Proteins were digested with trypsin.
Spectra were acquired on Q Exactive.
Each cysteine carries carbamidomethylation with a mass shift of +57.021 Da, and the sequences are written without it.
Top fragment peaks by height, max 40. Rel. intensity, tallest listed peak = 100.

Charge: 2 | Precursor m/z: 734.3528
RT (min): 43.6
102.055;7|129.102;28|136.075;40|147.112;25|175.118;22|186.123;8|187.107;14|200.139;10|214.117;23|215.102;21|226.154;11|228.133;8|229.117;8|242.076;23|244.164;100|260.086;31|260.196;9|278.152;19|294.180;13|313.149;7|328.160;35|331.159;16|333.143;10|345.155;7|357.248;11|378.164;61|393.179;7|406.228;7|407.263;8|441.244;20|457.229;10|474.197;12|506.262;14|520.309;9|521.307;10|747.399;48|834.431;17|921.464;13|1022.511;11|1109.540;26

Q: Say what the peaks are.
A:
129.102  y1-H2O
147.112  y1
242.076  b3-H2O
260.086  b3
406.228  y4
747.399  y7
834.431  y8
921.464  y9
1022.511  y10
1109.540  y11

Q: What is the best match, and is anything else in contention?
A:
1. GSDVSTSSPPFSATK, 0.99

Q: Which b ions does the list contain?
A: b3.

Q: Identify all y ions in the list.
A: y1, y4, y7, y8, y9, y10 and y11.

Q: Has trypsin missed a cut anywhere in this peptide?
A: None present.

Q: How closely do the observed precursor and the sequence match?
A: The m/z should be 734.3517 in theory, so the error is +1.5 ppm.